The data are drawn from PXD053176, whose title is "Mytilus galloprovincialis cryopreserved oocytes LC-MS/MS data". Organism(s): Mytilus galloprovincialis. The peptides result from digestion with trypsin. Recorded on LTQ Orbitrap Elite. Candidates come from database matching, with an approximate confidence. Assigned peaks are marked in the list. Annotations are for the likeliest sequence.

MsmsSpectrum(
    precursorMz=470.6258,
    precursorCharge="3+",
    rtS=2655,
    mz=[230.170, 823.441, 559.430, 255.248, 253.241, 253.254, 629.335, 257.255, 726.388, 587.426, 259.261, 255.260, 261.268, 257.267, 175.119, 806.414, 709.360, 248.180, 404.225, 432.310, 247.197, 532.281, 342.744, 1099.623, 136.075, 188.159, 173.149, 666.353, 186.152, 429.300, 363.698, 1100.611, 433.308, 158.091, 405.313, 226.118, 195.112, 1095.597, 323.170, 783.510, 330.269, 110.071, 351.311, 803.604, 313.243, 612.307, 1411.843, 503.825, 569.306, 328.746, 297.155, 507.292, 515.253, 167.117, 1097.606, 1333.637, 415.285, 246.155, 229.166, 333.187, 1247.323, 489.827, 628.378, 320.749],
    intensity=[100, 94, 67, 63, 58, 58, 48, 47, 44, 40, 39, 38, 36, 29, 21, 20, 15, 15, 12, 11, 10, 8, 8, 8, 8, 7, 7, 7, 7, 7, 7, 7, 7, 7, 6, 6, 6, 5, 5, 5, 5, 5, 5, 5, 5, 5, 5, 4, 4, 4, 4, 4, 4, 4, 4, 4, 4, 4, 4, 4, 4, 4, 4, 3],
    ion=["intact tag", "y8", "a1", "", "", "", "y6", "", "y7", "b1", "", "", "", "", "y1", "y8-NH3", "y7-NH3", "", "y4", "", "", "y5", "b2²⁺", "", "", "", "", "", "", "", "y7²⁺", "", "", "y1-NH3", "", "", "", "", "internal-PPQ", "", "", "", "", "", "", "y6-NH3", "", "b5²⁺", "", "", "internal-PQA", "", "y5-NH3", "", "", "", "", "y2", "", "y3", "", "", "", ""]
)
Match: (+229.16)-K(+229.16)PPPQASAR
How sure: very strong
Other candidates: -
Chemical formula: C57[13C]8H110N16[15N]2O16; Error: -0.0 ppm; Share of listed intensity explained: 48%; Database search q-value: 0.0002; Taxon: Mytilus galloprovincialis; Observed mass: 1408.856 Da